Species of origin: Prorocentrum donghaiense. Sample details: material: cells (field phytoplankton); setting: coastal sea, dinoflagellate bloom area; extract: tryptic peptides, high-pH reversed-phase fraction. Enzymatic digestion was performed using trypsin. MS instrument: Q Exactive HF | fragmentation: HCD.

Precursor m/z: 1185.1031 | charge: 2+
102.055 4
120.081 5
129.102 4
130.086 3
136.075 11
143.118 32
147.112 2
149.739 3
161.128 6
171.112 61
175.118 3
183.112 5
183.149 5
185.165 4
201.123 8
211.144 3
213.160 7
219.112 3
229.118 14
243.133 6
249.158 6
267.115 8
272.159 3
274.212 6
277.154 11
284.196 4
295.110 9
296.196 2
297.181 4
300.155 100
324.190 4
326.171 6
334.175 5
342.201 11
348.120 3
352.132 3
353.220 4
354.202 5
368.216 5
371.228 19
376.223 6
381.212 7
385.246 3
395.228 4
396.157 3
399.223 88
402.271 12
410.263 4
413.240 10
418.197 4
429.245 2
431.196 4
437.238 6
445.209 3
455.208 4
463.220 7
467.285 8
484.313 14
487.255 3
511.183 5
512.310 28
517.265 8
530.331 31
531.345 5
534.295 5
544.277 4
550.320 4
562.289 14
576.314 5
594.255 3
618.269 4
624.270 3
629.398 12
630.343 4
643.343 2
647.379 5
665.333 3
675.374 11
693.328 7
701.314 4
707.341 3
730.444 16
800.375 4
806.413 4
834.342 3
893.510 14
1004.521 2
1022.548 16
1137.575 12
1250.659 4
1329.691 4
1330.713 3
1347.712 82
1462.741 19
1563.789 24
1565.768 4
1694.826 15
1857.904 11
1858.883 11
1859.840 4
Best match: unassigned
Neutral mass: 2368.192 Da